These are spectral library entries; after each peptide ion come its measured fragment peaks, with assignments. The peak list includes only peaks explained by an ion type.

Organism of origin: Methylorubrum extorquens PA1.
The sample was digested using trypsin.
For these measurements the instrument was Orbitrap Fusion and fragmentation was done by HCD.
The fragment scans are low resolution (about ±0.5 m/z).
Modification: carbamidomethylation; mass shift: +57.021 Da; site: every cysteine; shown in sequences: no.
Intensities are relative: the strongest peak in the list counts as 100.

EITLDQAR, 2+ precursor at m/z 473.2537
157.2[4] y1-H2O / 175.2[15] y1 / 215.1[89] a2 / 225.1[9] b2-H2O / 229.1[4] y2-NH3 / 243.2[7] b2 / 246.2[7] y2 / 356.3[4] y3-H2O / 357.2[5] y3-NH3 / 374.2[39] y3
489.3[100] y4 / 490.3[13] y4+i / 602.4[39] y5 / 603.3[7] y5+i / 703.5[66] y6 / 704.4[14] y6+i
P(correct): 0.99

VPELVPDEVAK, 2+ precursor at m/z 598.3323
129.1[15] y1-H2O / 147.0[6] y1 / 169.2[17] a2 / 197.1[23] b2 / 218.1[16] y2 / 298.2[3] a3 / 317.2[6] y3 / 326.2[18] b3 / 439.3[29] b4 / 440.3[7] b4+i
446.2[14] y4 / 510.3[11] a5 / 538.4[6] b5 / 539.9[9] y10-H2O^2 / 548.8[78] y10^2 / 658.4[100] y6 / 659.4[24] y6+i / 757.4[29] y7 / 870.6[48] y8 / 871.6[8] y8+i
981.7[4] y9-H2O / 999.6[25] y9 / 1000.6[8] y9+i / 1096.7[3] y10
P(correct): 0.99

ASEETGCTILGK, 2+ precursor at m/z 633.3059
129.2[8] y1-H2O / 130.2[8] y1-NH3 / 131.1[9] a2 / 159.1[12] b2 / 204.2[66] y2 / 317.2[62] y3 / 399.2[10] b4-H2O / 417.2[14] b4 / 430.3[16] y4 / 490.4[7] a5
531.5[32] y5 / 624.6[32] precursor-H2O^2 / 691.5[11] y6 / 748.5[100] y7 / 749.4[13] y7+i / 849.5[81] y8 / 850.4[28] y8+i / 960.7[7] y9-H2O / 961.5[10] y9-NH3 / 978.5[46] y9
979.6[15] y9+i / 1107.6[16] y10
P(correct): 0.99

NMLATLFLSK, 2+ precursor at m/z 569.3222
120.1[17] immonium F / 147.1[8] y1 / 217.1[13] y2-NH3 / 218.1[79] a2 / 228.2[7] b2-H2O / 229.1[12] b2-NH3 / 234.1[23] y2 / 246.1[69] b2 / 341.3[12] b3-H2O / 342.2[16] b3-NH3
347.1[10] y3 / 359.2[63] b3 / 360.1[8] b3+i / 494.3[24] y4 / 607.5[26] y5 / 690.5[20] y6-H2O / 708.6[49] y6 / 709.6[9] y6+i / 761.5[9] y7-H2O / 779.5[96] y7
780.4[15] y7+i / 892.6[100] y8 / 893.6[31] y8+i
P(correct): 0.99

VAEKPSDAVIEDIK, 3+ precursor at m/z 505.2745
129.1[79] y1-H2O / 143.2[52] a2 / 147.2[25] y1 / 171.2[25] b2 / 243.2[6] y2-NH3 / 260.1[77] y2 / 272.1[53] a3 / 309.5[8] y5^2 / 375.1[17] y3 / 428.3[7] b4
486.3[14] y4-H2O or y9-H2O^2 / 570.4[7] b11^2 / 607.9[12] y11^2 / 617.4[100] y5 / 618.4[15] y5+i / 663.6[11] y12-H2O^2 / 708.0[42] y13^2 / 709.4[9] b7-H2O / 716.5[19] y6 / 780.5[6] b8-H2O
787.5[6] y7 / 798.5[74] b8 / 799.4[10] b8+i / 897.6[19] b9 / 898.7[6] b9+i / 1086.6[66] y10 / 1087.5[16] y10+i
P(correct): 0.99